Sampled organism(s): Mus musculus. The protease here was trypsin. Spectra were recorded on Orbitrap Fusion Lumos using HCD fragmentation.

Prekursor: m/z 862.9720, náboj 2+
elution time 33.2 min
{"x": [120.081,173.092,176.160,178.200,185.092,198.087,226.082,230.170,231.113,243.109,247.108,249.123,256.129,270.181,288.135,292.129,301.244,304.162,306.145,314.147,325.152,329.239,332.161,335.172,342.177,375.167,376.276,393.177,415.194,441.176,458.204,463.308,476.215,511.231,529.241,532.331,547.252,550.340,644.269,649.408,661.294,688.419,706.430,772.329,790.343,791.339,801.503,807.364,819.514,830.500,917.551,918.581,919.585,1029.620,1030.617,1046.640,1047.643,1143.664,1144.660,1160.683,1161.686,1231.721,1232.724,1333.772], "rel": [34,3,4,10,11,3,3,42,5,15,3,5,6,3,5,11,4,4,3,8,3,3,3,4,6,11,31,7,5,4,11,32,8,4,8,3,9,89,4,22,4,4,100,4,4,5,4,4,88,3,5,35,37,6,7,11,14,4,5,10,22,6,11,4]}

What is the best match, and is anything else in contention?
SGFTTANQVLGVSSK(tmt) [99%]

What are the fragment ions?
120.08 -> Imm-F | 173.09 -> internal-TA | 230.17 -> whole tag | 231.11 -> internal-FT-H2O | 243.11 -> internal-NQ | 249.12 -> internal-FT | 270.18 -> internal-VLG | 288.14 -> internal-GFT-H2O | 292.13 -> b3+ | 306.15 -> internal-GFT | 314.15 -> internal-ANQ | 342.18 -> internal-NQV | 375.17 -> b4-H2O+ | 376.28 -> y1+ | 393.18 -> b4+ | 415.19 -> internal-TANQ | 463.31 -> y2+ | 476.22 -> b5-H2O+ | 532.33 -> y3-H2O+ | 547.25 -> b6-H2O+ | 550.34 -> y3+ | 649.41 -> y4+ | 661.29 -> b7-H2O+ | 688.42 -> y5-H2O+ | 706.43 -> y5+ | 790.34 -> b8-NH3+ | 801.50 -> y6-H2O+ | 807.36 -> b8+ | 819.51 -> y6+ | 918.58 -> y7+ | 919.59 -> y7+ M+1 | 1029.62 -> y8-NH3+ | 1030.62 -> y8-NH3+ M+1 | 1046.64 -> y8+ | 1047.64 -> y8+ M+1 | 1143.66 -> y9-NH3+ | 1160.68 -> y9+ | 1231.72 -> y10+

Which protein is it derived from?
Microsomal triglyceride transfer protein large subunit (Mttp, O08601), residues 199 to 213.

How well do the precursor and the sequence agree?
The calculated m/z equals 862.9727; accordingly, the error equals -0.8 ppm.